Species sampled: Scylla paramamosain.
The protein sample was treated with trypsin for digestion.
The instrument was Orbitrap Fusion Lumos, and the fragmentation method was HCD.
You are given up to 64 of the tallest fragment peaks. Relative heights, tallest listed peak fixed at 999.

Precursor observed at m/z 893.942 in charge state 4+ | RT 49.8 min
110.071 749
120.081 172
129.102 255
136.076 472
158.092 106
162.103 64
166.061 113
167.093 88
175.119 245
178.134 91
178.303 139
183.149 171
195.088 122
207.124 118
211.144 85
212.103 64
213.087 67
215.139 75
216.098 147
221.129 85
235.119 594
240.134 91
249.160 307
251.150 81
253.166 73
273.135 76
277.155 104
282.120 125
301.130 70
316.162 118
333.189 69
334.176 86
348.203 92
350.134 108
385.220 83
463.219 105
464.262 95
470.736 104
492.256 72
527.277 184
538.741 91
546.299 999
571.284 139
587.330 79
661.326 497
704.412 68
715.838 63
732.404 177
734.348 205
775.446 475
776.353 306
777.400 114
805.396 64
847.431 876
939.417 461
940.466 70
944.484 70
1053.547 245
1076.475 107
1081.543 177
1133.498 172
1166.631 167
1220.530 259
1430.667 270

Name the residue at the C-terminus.
Arginine (R).

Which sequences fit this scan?
IYGEIRDPHLKELSQTFDPLSGHYDDGGVSAR
Match probability: 99%

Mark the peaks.
110.071 (H immonium), 120.081 (F immonium), 136.076 (Y immonium), 158.092 (y1-NH3), 167.093 (internal GH-CO), 175.119 (y1), 183.149 (internal PL-CO), 195.088 (internal GH), 207.124 (internal PH-CO), 211.144 (internal PL), 213.087 (internal DP), 216.098 (internal SQ), 235.119 (internal PH), 249.160 (a2), 251.150 (internal HL), 273.135 (internal HY-CO), 277.155 (b2), 282.120 (internal SGH), 301.130 (internal HY), 316.162 (b3-H2O), 333.189 (y3), 334.176 (b3), 348.203 (internal PHL), 350.134 (internal YGE), 385.220 (internal IRD), 463.219 (b4), 492.256 (internal PLSGH), 538.741 (y10 2+), 546.299 (y6), 661.326 (y7), 704.412 (a6), 715.838 (y14 2+), 732.404 (b6), 776.353 (y8), 847.431 (b7), 939.417 (y9), 944.484 (b8), 1053.547 (a9), 1076.475 (y10), 1081.543 (b9), 1133.498 (y11), 1220.530 (y12), 1430.667 (y14)

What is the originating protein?
Tyrosinase copper-binding domain-containing protein (O3P69_015072, A0AAW0T4A0), residues 45 to 76.

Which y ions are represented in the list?
y1, y3, y6, y7, y8, y9, y10, y11, y12 and y14.